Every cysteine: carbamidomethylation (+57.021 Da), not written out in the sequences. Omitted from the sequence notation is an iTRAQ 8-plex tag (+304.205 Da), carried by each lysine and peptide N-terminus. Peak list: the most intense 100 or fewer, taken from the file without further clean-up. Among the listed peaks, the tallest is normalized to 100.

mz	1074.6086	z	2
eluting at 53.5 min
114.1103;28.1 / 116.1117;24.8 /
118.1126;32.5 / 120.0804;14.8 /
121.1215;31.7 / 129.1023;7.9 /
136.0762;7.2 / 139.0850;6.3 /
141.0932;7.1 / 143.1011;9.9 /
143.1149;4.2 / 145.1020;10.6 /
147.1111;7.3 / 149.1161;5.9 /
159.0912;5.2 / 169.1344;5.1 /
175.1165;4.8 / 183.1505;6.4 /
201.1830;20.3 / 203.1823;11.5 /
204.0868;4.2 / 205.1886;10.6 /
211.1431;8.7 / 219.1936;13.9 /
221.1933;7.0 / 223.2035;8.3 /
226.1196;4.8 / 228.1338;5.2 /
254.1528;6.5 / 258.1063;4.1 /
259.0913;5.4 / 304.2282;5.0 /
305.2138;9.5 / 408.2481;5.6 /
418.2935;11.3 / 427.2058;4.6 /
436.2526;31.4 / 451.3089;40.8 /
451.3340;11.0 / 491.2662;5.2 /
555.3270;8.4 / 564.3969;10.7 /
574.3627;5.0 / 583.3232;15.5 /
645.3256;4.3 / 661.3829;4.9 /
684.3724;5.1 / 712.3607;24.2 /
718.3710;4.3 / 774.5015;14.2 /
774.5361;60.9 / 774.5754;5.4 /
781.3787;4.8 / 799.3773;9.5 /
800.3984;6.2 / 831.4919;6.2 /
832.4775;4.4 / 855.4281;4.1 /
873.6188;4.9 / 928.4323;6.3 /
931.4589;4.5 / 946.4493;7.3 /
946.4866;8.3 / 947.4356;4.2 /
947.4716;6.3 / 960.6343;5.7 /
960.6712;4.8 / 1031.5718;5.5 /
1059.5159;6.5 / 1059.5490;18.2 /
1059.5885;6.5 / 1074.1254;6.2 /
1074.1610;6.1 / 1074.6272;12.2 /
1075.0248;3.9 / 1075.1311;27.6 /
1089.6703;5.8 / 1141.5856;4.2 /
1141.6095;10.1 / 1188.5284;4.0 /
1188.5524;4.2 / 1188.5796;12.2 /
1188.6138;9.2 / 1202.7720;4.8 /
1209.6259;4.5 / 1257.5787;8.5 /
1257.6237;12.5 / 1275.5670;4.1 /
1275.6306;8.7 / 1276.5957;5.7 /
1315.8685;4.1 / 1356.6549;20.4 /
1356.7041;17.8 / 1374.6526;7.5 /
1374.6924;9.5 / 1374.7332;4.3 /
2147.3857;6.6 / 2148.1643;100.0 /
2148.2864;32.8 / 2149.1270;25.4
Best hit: MFESFIESVPLLK, high, 99%
Modifications: only the fixed ones
Chemical formula: C87[13C]14H162N20[15N]2O26S
Theoretical neutral mass: 2147.2162 Da
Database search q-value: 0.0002
Source protein: cAMP-dependent protein kinase type II-alpha regulatory subunit (PRKAR2A, A0ABI8AAM4)
Organism: Felis catus
Order taken from the database: S4-F5, P10-L11
Fragment ions:
ion	m/z
tag reporter	114.1103
tag reporter	116.1117
tag reporter	118.1126
tag reporter	121.1215
intact tag	305.2138
b_1	436.2526
y_1	451.3089
a_2	555.3270
y_2	564.3969
b_2	583.3232
a_3	684.3724
b_3	712.3607
y_4	774.5361
b_4-H2O	781.3787
y_5	873.6188
b_5	946.4493
y_6	960.6343
b_6	1059.5490
y_7	1089.6703
b_7	1188.5796
y_8	1202.7720
b_8-H2O	1257.6237
b_8	1275.6306
b_9-H2O	1356.7041
b_9	1374.6924

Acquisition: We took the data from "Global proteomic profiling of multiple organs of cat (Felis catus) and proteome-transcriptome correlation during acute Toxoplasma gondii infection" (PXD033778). This sample is of Felis catus origin. Sample conditions: time: 7 days post-infection. Digestion enzyme: trypsin. The data come from TripleTOF 5600.